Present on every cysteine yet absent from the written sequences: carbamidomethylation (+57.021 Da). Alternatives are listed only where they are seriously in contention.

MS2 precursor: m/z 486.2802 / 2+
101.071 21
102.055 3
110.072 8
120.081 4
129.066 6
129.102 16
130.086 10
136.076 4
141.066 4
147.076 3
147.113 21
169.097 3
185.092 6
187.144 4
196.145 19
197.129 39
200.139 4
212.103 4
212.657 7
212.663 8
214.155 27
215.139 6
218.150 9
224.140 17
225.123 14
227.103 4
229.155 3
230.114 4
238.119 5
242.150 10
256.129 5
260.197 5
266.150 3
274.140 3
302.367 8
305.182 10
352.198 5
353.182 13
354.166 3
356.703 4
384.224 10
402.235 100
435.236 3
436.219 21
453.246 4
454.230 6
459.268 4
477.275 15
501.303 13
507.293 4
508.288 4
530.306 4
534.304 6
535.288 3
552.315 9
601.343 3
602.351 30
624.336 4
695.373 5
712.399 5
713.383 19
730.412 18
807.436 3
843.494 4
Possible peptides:
- QLQTVPSAK | 99%
Modifications: none
Molecular formula: C42H74N12O14
Theoretical neutral mass: 970.5447 Da
Precursor mass error: +1.1 ppm
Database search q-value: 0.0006
Precursor neutral mass: 970.546 Da
Fragment annotation:
* 101.07 = a1
* 129.10 = y1-H2O
* 130.09 = y1-NH3
* 147.11 = y1
* 185.09 = internal PS
* 197.13 = internal VP
* 200.14 = y2-H2O
* 212.10 = internal QT-H2O
* 214.16 = a2
* 218.15 = y2
* 224.14 = b2-H2O
* 225.12 = b2-NH3
* 230.11 = internal QT
* 238.12 = internal PSA-H2O
* 242.15 = b2
* 256.13 = internal PSA
* 305.18 = y3
* 352.20 = b3-H2O
* 353.18 = b3-NH3
* 356.70 = y7-H2O 2+
* 384.22 = y4-H2O
* 402.24 = y4
* 453.25 = b4-H2O
* 454.23 = b4-NH3
* 477.28 = precursor-H2O 2+
* 501.30 = y5
* 552.32 = b5-H2O
* 602.35 = y6
* 712.40 = y7-H2O
* 713.38 = y7-NH3
* 730.41 = y7
* 807.44 = b8-H2O
* 843.49 = y8

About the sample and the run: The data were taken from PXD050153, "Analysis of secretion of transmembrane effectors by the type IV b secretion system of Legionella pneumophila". Organism of origin: Legionella pneumophila. Proteins were proteolysed with trypsin. Mass spectrometer: Q Exactive. Fragmentation method: HCD.